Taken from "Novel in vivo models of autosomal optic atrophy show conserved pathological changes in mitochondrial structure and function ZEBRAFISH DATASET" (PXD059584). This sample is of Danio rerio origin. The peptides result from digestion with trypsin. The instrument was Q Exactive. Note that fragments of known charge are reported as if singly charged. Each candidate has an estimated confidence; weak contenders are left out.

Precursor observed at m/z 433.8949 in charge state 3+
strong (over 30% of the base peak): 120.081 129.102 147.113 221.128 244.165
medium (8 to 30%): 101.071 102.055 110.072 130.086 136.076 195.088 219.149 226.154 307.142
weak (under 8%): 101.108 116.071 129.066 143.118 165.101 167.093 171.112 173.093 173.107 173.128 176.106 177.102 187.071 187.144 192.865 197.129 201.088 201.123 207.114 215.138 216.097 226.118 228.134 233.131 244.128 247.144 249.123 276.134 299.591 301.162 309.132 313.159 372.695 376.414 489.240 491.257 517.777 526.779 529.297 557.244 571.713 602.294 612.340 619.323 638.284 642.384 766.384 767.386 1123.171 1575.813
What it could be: {"TFGHNTIDAVPK": "secure, 99%"}
Elemental formula: C58H90N16O18
Calculated monoisotopic mass: 1298.6619 Da
Precursor mass error: +0.7 ppm
Explained intensity: 68%
Backbone bonds with an ion: 6 of 11
From protein: Solute carrier family 12 member 2 (slc12a2, A0A0G2KTI4)
Location: 134-145
Protein's organism: Danio rerio
Measured neutral mass: 1298.663 Da
Order not fixed by the main ion series: T1-F2, G3-N5, D8-V10
Fragment assignments:
* 147.113 = y1
* 244.165 = y2
* 529.297 = y5
* 642.384 = y6
* 249.123 = b2
* 557.244 = b5
* 129.102 = y1-H2O
* 130.086 = y1-NH3
* 226.154 = y2-H2O
* 221.128 = a2
* 143.118 = internal AV-CO
* 167.093 = internal GH-CO
* 171.112 = internal AV
* 187.071 = internal DA
* 187.144 = internal TI-CO
* 195.088 = internal GH
* 197.129 = internal VP
* 215.138 = internal TI
* 216.097 = internal NT
* 309.132 = internal GHN
* 101.108 = immonium K
* 110.072 = immonium H
* 120.081 = immonium F